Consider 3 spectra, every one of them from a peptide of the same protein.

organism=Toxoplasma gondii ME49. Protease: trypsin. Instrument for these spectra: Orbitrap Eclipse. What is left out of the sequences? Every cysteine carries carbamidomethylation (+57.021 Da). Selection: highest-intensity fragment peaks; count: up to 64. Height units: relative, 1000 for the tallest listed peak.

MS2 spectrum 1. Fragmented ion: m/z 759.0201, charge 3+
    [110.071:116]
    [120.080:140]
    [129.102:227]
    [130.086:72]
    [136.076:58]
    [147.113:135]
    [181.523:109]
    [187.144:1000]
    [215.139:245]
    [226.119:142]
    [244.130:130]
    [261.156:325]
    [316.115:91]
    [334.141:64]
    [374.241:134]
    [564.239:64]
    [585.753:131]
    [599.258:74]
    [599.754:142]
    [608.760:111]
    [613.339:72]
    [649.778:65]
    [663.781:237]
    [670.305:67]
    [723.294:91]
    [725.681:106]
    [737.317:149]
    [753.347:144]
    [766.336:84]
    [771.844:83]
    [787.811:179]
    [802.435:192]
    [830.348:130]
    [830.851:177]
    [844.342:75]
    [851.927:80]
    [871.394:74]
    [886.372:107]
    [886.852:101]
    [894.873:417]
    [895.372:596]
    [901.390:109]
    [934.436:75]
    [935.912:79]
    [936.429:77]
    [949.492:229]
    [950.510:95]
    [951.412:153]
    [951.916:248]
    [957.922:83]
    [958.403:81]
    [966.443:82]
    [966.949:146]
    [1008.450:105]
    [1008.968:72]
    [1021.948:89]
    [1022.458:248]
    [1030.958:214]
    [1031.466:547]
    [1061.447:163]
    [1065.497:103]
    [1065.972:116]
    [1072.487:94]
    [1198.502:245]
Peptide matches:
* TLEDDERSDHQFGEEILNK 0.99
Peak identities:
110.07 imm(H)
120.08 imm(F)
129.10 y1-H2O
130.09 y1-NH3
147.11 y1
187.14 a2
215.14 b2
244.13 y2-NH3
261.16 y2
316.12 int GEE
334.14 int FGE
374.24 y3
599.75 b10^2
663.78 b11^2
737.32 b12^2
753.35 precursor-NH3^3
802.44 y7
830.35 b14^2
830.85 b14^2+i
894.87 b15^2
895.37 b15^2+i
949.49 y8
951.41 b16^2
951.92 b16^2+i
957.92 y16-NH3^2
966.44 y16^2
966.95 y16^2+i
1021.95 y17-H2O^2
1022.46 y17-NH3^2
1030.96 y17^2
1061.45 b9
1198.50 b10

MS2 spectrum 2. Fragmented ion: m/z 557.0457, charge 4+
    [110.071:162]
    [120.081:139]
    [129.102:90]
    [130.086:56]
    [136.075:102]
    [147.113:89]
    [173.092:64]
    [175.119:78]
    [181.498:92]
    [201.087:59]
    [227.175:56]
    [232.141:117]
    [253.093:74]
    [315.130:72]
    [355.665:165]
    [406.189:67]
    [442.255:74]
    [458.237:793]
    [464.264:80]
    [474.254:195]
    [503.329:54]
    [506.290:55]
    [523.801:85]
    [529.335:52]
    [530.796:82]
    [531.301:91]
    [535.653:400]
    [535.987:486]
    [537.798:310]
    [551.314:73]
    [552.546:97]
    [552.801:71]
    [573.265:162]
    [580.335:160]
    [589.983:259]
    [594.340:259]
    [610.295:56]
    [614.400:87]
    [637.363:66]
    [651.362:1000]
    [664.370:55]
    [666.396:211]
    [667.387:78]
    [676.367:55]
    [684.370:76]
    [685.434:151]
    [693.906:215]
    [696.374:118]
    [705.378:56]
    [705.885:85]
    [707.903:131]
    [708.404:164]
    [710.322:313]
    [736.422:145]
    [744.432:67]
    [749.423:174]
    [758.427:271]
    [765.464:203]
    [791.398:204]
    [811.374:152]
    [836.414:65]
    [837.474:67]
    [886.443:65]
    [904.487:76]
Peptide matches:
* SRRPPSVFFINITHDPEGR 0.99
Peak identities:
110.07 imm(H)
120.08 imm(F)
175.12 y1
232.14 y2
253.09 int HD
355.67 y6^2
406.19 y7^2
458.24 y4
464.26 b8^2
537.80 b9^2
552.55 precursor-H2O^4
552.80 precursor-H2O^4+i
573.27 y5
589.98 b15^3
651.36 b11^2
707.90 b12^2
708.40 b12^2+i
710.32 y6
749.42 b13-H2O^2
758.43 b13^2
811.37 y7

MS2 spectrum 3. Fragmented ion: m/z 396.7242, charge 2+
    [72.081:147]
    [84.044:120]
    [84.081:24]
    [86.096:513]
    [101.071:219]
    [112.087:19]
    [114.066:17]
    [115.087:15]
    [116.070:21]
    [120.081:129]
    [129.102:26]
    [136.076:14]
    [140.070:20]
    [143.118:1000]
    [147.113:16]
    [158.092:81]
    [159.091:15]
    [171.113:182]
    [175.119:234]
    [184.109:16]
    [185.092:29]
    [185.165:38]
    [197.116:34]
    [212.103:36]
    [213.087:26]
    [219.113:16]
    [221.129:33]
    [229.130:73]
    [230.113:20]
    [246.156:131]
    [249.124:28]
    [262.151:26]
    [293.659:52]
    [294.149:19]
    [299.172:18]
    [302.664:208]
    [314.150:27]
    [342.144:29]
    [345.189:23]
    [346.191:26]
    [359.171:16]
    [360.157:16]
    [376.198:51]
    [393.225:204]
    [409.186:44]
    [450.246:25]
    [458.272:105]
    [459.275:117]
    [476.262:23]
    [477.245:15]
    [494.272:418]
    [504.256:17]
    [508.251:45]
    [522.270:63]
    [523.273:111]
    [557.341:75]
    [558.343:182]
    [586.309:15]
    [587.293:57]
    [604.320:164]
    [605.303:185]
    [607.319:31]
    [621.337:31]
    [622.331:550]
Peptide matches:
* GLQTFAR 0.90
Peak identities:
84.04 imm(Q-NH3)
86.10 imm(L/I)
101.07 imm(Q)
112.09 imm(R-NH3)
120.08 imm(F)
143.12 a2
158.09 y1-NH3
171.11 b2
175.12 y1
212.10 int QT-H2O
219.11 int FA
221.13 int TF-CO
229.13 y2-NH3
230.11 int QT
246.16 y2
249.12 int TF
299.17 b3
302.66 y5-H2O^2
376.20 y3-NH3
393.23 y3
476.26 y4-H2O
477.25 y4-NH3
494.27 y4
604.32 y5-H2O
605.30 y5-NH3
622.33 y5

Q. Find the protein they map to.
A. Uncharacterized protein (TGME49_232130, A0A125YLA3).

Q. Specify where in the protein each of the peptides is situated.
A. TLEDDERSDHQFGEEILNK (192-210), GLQTFAR (211-217), SRRPPSVFFINITHDPEGR (237-255).

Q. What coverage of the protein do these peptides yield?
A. 45 of 446 residues (10%).